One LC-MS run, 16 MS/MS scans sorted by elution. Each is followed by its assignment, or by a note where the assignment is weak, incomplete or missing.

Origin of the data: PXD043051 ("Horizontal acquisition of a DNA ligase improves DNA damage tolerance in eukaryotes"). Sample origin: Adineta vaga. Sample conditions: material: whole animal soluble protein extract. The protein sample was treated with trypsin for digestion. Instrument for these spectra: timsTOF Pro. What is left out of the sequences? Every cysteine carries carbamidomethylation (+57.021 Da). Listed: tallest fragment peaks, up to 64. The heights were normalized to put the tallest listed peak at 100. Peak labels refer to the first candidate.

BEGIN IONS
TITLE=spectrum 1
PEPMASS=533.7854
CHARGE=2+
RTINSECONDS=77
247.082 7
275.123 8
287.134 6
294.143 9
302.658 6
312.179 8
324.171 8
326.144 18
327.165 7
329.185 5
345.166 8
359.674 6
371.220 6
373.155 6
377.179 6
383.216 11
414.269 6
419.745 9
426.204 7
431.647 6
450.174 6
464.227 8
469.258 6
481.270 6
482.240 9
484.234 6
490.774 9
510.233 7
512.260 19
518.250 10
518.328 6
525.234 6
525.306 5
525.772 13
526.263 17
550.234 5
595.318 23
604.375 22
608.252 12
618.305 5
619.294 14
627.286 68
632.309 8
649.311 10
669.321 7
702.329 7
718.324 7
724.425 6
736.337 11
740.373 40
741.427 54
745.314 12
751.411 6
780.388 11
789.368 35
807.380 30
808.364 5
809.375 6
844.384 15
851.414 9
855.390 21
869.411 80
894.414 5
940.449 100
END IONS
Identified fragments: y_6 at 604.375; y_7 at 741.427; y_7^2 at 371.220; b_3 at 326.144; b_5 at 550.234; b_6 at 649.311; b_7 at 736.337; b_8 at 807.380; y_9-H2O^2 at 481.270; b_7-H2O at 718.324; b_7-H2O^2 at 359.674; b_8-H2O at 789.368
Candidates:
1. STHHSVSALK - 80%

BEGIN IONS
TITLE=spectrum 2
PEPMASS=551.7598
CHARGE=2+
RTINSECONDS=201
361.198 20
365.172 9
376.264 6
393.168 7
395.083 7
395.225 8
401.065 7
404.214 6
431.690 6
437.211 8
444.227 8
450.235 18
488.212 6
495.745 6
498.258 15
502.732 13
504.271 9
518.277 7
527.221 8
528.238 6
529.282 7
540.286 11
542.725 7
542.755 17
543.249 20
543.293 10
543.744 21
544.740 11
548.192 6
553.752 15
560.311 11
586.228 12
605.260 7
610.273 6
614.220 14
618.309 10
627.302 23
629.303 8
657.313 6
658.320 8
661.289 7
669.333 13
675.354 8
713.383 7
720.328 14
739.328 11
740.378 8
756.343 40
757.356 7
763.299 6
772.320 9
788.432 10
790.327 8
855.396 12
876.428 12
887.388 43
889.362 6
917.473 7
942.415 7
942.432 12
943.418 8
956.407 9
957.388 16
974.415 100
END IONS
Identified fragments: y_2 at 361.198; y_3 at 498.258; y_4 at 627.302; y_5 at 756.343; y_6 at 887.388; y_7 at 974.415; b_5 at 605.260; y_4-NH3 at 610.273; y_7-H2O at 956.407; y_7-NH3 at 957.388; prec-H2O^2 at 542.755; prec-NH3^2 at 543.249
Candidates:
1. KSMEEHWR - 98%

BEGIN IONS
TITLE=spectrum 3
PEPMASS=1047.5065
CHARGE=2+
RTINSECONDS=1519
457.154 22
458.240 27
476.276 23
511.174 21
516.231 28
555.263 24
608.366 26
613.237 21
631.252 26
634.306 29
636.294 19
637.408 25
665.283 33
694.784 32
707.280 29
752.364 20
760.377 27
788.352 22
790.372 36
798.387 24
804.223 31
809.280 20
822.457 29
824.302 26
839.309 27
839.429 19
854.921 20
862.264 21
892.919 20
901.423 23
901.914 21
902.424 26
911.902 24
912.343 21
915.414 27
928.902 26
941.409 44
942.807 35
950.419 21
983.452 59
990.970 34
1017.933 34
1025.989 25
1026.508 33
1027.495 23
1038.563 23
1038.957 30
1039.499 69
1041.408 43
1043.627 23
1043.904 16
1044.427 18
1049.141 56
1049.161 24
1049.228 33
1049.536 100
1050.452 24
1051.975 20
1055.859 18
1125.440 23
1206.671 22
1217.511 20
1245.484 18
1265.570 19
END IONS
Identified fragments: no assignments
Candidates: not identified

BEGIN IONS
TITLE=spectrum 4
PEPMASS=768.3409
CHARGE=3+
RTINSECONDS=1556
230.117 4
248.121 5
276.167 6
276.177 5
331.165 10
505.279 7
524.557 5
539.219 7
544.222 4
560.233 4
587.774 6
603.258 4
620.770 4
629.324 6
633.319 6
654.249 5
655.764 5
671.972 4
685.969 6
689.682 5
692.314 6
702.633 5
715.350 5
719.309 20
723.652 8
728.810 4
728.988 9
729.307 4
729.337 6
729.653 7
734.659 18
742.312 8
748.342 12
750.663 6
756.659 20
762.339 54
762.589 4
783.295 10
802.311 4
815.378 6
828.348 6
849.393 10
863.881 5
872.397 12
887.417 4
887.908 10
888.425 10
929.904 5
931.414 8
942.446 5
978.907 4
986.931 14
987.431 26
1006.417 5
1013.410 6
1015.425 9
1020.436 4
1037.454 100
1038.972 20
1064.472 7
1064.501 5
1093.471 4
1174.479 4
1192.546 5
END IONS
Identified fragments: no assignments
Candidates: not identified

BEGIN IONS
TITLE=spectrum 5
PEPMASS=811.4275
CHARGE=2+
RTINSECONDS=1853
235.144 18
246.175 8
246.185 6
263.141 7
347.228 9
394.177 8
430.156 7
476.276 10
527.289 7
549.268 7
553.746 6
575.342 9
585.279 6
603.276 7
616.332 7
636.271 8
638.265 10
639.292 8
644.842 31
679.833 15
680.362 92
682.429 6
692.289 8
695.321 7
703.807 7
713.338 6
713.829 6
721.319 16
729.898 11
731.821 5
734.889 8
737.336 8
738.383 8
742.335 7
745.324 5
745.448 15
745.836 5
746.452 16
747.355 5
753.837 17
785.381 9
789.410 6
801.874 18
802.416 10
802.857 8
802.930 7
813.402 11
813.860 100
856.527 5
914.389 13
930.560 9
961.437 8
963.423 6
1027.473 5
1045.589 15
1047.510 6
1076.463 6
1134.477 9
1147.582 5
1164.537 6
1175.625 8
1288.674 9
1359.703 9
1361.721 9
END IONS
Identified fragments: no assignments
Candidates: not identified

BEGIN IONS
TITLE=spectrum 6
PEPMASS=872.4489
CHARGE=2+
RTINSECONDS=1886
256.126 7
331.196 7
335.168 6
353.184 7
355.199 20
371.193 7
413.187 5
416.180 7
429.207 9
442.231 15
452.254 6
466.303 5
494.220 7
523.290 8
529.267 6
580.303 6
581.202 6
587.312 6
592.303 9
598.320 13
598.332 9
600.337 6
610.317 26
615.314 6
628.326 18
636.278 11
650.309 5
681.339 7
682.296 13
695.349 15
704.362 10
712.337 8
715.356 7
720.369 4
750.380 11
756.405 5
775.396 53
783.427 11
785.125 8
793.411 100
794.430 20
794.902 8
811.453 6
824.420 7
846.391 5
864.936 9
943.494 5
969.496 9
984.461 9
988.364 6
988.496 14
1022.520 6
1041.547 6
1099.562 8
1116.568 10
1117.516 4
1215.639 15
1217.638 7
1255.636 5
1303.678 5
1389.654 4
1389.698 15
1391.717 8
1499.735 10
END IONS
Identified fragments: no assignments
Candidates: no reliable match

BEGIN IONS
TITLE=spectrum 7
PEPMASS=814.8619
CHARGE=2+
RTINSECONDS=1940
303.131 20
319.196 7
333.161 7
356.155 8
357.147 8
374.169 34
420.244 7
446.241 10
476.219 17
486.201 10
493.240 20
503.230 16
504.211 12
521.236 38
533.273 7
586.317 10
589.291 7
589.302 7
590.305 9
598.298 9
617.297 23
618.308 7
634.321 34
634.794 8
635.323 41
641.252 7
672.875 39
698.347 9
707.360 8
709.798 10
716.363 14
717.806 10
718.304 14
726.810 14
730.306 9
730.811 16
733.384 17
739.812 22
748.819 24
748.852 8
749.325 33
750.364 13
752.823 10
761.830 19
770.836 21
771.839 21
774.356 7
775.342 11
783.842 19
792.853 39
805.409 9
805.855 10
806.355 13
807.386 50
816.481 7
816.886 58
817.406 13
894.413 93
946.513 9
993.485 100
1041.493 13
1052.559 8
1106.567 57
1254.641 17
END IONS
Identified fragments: no assignments
Candidates: unassigned

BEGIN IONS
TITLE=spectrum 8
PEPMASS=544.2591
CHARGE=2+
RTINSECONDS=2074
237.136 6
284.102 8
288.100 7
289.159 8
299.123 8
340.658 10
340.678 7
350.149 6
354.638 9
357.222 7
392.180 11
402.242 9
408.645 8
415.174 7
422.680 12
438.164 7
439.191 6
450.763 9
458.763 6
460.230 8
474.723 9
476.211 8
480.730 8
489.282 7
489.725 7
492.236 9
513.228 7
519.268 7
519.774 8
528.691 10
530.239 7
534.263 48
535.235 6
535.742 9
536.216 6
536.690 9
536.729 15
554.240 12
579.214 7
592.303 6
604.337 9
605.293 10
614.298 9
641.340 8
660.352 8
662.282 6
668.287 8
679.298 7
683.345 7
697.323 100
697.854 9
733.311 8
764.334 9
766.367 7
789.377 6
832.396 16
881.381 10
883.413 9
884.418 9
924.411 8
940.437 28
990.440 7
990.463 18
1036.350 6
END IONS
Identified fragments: no assignments
Candidates: not identified

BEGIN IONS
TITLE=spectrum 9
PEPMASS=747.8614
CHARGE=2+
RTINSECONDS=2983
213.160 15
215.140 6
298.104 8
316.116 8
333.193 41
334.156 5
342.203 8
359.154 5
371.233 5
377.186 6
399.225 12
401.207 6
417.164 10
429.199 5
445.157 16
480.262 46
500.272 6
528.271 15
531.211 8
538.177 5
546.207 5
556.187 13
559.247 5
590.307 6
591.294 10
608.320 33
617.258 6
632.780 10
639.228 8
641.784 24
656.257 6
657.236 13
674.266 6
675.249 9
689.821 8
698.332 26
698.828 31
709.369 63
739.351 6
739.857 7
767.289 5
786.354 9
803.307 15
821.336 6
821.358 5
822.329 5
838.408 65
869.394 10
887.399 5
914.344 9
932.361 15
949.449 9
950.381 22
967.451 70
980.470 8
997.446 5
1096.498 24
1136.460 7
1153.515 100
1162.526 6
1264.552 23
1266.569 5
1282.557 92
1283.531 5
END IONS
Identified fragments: y_2 at 333.193; y_3 at 480.262; y_4 at 608.320; y_5 at 709.369; y_6 at 838.408; y_7 at 967.451; y_8 at 1096.498; y_9 at 1153.515; y_10 at 1282.557; y_10^2 at 641.784; b_2 at 213.160; b_3 at 342.203; b_4 at 399.225; b_5 at 528.271; b_7 at 786.354; b_8 at 887.399; b_10 at 1162.526; y_4-H2O at 590.307; y_4-NH3 at 591.294; y_7-H2O at 949.449; y_10-H2O at 1264.552; y_10-H2O^2 at 632.780; b_8-H2O at 869.394; b_9-H2O at 997.446; a_5 at 500.272; prec-NH3^2 at 739.351; internal EGE-H2O at 298.104; internal EGE at 316.116; internal FW at 334.156; internal ETQ at 359.154; internal EGEE at 445.157; prec-NH3^2 iso1 at 739.857
Candidates:
1. IVEGEEETQFWK - 50%
2. VIEGEEETQFWK - 40%

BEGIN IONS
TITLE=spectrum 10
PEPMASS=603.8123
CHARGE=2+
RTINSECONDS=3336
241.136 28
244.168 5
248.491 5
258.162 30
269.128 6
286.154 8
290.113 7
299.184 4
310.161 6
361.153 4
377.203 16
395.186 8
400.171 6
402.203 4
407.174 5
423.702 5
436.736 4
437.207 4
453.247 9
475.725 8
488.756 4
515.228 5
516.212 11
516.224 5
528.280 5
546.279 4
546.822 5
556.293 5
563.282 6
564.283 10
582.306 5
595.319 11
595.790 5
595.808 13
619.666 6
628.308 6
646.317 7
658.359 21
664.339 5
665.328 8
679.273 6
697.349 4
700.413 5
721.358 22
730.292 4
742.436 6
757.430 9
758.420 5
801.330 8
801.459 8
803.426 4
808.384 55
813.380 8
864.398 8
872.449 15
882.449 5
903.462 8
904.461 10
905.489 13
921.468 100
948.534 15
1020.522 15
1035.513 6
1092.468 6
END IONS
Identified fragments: y_3 at 377.203; y_4 at 563.282; y_5 at 664.339; y_6 at 721.358; y_7 at 808.384; y_8 at 921.468; y_9 at 1020.522; b_2 at 286.154; y_5-H2O at 646.317; y_8-H2O at 903.462; a_2 at 258.162
Candidates:
1. WVLSGTWTEK - 99%

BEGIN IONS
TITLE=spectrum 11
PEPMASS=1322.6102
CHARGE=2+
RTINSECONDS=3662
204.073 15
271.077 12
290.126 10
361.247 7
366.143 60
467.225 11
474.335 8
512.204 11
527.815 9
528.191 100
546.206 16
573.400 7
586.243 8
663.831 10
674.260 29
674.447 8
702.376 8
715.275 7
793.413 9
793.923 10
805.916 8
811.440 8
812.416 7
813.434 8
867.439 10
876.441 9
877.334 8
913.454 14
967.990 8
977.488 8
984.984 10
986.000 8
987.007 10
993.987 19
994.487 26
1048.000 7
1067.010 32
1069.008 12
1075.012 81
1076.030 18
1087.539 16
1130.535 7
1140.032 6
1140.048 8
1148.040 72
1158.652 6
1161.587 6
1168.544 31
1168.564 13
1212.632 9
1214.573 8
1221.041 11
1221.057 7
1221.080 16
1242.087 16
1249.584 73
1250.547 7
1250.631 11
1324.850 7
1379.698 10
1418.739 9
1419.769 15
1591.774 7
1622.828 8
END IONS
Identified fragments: no assignments
Candidates: unassigned

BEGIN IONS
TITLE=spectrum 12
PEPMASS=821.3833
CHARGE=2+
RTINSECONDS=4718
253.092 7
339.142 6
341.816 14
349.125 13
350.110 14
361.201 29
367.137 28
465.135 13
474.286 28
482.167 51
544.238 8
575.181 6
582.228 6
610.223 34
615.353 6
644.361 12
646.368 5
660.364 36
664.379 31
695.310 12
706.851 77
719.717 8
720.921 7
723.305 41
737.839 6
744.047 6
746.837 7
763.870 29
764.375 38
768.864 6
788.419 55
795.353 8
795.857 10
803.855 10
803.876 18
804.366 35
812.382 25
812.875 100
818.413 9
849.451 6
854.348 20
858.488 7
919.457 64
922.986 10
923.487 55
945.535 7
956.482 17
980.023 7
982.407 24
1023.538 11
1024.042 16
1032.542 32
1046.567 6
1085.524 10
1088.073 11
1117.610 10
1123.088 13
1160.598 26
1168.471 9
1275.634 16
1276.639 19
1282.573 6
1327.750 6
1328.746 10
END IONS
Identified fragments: no assignments
Candidates: none found

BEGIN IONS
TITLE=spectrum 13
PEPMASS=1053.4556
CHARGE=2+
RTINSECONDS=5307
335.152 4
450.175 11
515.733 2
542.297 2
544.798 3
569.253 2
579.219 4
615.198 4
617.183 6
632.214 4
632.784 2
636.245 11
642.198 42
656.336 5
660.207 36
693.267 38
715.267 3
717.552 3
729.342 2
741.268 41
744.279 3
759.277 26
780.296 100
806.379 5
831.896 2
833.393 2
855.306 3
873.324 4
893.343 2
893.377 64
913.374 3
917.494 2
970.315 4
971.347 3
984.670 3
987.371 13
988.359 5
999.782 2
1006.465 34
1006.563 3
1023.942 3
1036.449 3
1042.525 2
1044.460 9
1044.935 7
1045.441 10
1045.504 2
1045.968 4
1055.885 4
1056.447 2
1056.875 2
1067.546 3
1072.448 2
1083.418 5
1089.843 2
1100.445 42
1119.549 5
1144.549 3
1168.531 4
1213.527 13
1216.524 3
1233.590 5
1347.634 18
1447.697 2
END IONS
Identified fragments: no assignments
Candidates: not identified

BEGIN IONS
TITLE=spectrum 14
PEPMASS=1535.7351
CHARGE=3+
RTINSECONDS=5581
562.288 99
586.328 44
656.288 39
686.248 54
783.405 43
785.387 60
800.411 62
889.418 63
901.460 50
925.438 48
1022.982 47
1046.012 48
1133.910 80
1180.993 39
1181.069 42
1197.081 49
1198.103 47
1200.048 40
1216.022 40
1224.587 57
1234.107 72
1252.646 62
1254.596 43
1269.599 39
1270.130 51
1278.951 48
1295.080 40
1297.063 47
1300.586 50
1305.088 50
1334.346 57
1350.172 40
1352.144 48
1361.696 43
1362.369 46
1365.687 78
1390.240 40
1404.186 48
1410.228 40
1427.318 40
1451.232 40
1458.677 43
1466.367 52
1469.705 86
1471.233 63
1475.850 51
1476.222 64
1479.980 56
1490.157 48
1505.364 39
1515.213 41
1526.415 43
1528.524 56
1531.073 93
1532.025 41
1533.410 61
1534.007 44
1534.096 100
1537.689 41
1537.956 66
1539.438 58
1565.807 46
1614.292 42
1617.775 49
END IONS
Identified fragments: no assignments
Candidates: unassigned

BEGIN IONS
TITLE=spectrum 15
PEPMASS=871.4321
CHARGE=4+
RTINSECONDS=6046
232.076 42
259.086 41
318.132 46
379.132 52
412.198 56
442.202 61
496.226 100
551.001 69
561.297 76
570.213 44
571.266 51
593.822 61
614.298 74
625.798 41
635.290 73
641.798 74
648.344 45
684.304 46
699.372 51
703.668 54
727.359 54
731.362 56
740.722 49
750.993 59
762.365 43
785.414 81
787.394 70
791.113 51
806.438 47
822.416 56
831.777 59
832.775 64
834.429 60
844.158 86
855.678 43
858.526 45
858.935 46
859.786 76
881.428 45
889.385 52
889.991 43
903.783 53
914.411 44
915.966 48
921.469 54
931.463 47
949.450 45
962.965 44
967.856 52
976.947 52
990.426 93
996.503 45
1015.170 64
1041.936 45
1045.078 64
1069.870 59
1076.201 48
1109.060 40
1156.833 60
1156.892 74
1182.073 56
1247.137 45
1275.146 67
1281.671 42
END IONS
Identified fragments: no assignments
Candidates: none found

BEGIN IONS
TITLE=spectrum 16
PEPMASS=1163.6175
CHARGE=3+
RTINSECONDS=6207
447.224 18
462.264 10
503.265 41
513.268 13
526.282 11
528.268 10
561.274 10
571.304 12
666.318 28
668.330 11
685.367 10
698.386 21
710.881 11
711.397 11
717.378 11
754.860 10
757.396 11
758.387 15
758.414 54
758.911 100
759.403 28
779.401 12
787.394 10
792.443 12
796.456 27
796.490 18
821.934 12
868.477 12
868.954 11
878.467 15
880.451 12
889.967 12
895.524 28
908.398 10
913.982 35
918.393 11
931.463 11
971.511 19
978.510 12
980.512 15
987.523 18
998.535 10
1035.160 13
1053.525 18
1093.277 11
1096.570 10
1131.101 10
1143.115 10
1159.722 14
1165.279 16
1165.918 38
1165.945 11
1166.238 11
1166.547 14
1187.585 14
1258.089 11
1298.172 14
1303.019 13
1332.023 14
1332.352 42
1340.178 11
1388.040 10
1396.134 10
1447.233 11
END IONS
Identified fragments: y_13^2 at 758.414; b_8 at 796.456; b_9 at 895.524; y_8-NH3 at 971.511; y_10-NH3 at 1187.585
Candidates:
1. ALPTSQVVVTELMSALDAFPLTTDELNIIMQK - 60%
Apparently also in the isolation window: GVIWNSDLIETLELQNLLLNAMQTIYGAEAR (3+), giving y_6 at 666.318; y_7 at 779.401; y_8 at 880.451; b_9 at 998.535